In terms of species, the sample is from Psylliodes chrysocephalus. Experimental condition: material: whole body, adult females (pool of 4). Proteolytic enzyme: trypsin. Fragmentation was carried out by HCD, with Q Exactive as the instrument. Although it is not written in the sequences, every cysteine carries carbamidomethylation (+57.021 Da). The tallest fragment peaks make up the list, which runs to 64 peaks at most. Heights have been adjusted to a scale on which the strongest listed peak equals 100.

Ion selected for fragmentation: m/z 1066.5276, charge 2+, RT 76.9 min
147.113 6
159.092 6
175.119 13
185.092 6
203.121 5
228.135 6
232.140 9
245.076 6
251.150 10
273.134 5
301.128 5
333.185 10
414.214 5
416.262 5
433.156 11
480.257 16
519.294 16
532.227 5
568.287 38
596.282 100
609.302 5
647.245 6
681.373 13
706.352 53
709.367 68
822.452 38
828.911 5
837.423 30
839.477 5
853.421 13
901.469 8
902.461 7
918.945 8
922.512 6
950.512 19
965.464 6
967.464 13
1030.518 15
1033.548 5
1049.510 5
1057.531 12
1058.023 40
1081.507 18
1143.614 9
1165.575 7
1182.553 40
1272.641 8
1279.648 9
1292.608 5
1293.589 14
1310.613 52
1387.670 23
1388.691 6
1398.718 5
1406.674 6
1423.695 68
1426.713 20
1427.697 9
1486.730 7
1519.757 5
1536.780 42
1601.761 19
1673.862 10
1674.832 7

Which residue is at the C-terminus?
R, that is, arginine.

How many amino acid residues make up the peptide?
Residue count: 18.

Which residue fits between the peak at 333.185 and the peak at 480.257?
Subtraction gives 147.072, which matches the residue mass of phenylalanine (F) (147.068).

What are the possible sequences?
(pyro)-QALYHLLQTNNFPEFTGR
Confidence in the match: almost certain

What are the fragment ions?
596.282  b5
1423.695  y12
709.367  b6
706.352  y6
1310.613  y11
1536.780  y13
1058.023  prec-17^2+
1182.553  y10
568.287  a5
822.452  b7
837.423  y14^2+
1426.713  b12
950.512  b8
1081.507  y9
480.257  y4
1293.589  y11-17
681.373  a6
175.119  y1
853.421  y7
967.464  y8
1057.531  prec-18^2+
333.185  y3
251.150  internal HL
1279.648  b11
232.140  y2
1406.674  y12-17
922.512  a8
273.134  internal YH-28
414.214  internal LYH
1033.548  b9-18
301.128  internal YH
828.911  y14-17^2+
1519.757  y13-17
1292.608  y11-18
1398.718  a12
609.302  y5

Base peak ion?
m/z 596.282, ion b5, the first 5 residues (QALYH), charge 1+.

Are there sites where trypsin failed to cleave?
Missed cleavages: none.